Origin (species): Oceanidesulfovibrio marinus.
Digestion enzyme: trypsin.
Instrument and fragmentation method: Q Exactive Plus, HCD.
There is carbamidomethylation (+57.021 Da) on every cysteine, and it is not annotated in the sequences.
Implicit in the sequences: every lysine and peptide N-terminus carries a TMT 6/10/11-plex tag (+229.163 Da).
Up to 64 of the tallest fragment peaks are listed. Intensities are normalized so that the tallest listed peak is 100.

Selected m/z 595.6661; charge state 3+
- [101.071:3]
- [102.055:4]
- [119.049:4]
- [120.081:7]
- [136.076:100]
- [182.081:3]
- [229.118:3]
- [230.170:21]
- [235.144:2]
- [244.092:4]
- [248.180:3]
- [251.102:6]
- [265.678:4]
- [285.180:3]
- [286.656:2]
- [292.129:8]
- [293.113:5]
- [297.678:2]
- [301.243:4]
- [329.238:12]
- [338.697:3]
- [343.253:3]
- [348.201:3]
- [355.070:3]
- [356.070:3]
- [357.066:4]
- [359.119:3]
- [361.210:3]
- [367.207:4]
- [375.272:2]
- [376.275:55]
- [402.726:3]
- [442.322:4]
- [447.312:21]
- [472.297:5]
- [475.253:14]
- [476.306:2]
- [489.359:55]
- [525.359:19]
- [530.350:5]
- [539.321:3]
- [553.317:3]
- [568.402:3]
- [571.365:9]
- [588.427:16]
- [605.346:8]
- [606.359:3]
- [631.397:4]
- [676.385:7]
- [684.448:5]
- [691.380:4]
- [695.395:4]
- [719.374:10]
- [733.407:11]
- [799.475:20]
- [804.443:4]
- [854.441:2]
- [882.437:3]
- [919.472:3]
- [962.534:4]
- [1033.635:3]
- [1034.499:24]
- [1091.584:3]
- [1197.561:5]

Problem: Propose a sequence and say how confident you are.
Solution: VFEAGADDYVLK, 0.99

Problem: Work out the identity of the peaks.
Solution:
102.06: immonium E
120.08: immonium F
136.08: immonium Y
230.17: tag ion
244.09: int(GAD)
301.24: a1
329.24: b1
359.12: int(GADD)
376.28: y1
476.31: b2
489.36: y2
588.43: y3
605.35: b3
676.39: b4
733.41: b5
804.44: b6
919.47: b7
1034.50: b8
1091.58: y8-H2O
1197.56: b9

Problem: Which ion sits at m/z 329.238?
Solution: m/z 329.238 is b1: the first residue (V), charge 1+.